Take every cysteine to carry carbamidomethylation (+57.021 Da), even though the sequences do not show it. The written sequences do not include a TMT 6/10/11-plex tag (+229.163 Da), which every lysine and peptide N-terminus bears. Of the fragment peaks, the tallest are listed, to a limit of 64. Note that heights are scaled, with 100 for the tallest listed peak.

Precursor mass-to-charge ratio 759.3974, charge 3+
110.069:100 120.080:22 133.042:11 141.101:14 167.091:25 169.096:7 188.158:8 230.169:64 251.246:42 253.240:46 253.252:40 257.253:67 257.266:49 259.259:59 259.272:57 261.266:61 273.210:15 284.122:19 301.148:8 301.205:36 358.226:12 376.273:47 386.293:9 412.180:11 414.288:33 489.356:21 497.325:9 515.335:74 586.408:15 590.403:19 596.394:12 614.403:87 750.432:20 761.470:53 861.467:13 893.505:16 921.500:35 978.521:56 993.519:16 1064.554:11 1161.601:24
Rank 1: AITVFCGHPADQCTIK (confidence 99%)
PTMs: only the fixed ones
Molecular formula: C94[13C]8H164N24[15N]2O28S2
Error: -6.8 ppm
Intensity explained: 65%
Cleavages seen: 14 of 15
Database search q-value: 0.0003
Source protein: Niemann-Pick C1 protein (MGAL_10B056956, A0A8B6FCZ5)
Position in protein: 175-190
Measured neutral mass: 2275.170 Da
Order taken from the database: D11-Q12
Peaks accounted for:
  376.273 y1
  489.356 y2
  590.403 y3
  750.432 y4
  993.519 y6
  1064.554 y7
  1161.601 y8
  301.205 b1
  414.288 b2
  515.335 b3
  614.403 b4
  761.470 b5
  921.500 b6
  978.521 b7
  861.467 y5-NH3
  497.325 b3-H2O
  596.394 b4-H2O
  273.210 a1
  386.293 a2
  586.408 a4
  893.505 a6
  141.101 PA-CO internal
  169.096 PA internal
  284.122 PAD internal
  412.180 PADQ internal
  110.069 H immonium
  120.080 F immonium
  133.042 C(cam) immonium
  230.169 cleaved tag

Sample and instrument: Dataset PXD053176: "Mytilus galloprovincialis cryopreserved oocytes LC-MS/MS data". Sampled organism(s): Mytilus galloprovincialis. Sample conditions: material: oocytes; multiplexed conditions: seawater control, DMSO 1.5 M, ethylene glycol 1.5 M, each cryoprotectant with flash freezing or monitored slow freezing; fraction: 7. Enzyme used for proteolysis: trypsin. The instrument was LTQ Orbitrap Elite.